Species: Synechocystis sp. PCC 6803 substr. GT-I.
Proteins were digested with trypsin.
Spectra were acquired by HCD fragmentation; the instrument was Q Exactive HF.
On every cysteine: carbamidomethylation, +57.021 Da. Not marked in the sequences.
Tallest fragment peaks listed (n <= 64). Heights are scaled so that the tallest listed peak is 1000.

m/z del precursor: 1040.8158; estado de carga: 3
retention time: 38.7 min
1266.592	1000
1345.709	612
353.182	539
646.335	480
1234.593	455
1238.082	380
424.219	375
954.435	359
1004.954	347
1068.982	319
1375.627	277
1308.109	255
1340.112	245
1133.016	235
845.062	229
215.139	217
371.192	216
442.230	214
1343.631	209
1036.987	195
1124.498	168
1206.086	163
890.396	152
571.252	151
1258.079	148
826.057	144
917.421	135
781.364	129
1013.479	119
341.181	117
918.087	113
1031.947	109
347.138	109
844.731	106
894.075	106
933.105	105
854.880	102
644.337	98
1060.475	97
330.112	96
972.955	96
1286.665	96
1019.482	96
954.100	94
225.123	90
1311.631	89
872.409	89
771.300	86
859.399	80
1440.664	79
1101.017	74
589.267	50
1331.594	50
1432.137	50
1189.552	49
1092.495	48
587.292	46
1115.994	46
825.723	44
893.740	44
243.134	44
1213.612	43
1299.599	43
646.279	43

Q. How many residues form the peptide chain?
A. 27 residues.

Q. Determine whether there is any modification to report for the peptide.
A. Yes, specifically oxidation on M5 and oxidation on M14.

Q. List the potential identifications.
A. EIQAM(ox)GPLQQTQAM(ox)CDLANRADTPLCR [secure]

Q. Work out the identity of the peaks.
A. a(2) at 215.139, b(2)-H2O at 225.123, b(2) at 243.134, int QAM(ox) at 347.138, b(3)-H2O at 353.182, b(3) at 371.192, b(4)-H2O at 424.219, b(4) at 442.230, b(5)-H2O at 571.252, y(10)²⁺ at 587.292, b(5) at 589.267, b(6) at 646.279, y(5) at 646.335, y(13)²⁺ at 781.364, y(14)²⁺ at 854.880, y(15)²⁺ at 890.396, y(24)³⁺ at 917.421, y(16)²⁺ at 954.435, y(17)-CH4SO²⁺ at 972.955, y(17)²⁺ at 1004.954, prec-CH4SO³⁺ at 1019.482, y(18)-CH4SO²⁺ at 1036.987, y(18)-NH3²⁺ at 1060.475, y(18)²⁺ at 1068.982, y(19)-CH4SO²⁺ at 1101.017, y(19)-NH3²⁺ at 1124.498, y(19)²⁺ at 1133.016, y(20)²⁺ at 1189.552, y(21)-CH4SO²⁺ at 1206.086, y(22)-CH4SO²⁺ at 1234.593, y(21)²⁺ at 1238.082, y(22)-NH3²⁺ at 1258.079, y(22)²⁺ at 1266.592, y(11) at 1286.665, y(23)-CH4SO²⁺ at 1308.109, y(23)-NH3²⁺ at 1331.594, y(23)²⁺ at 1340.112, y(24)-CH4SO²⁺ at 1343.631, y(24)²⁺ at 1375.627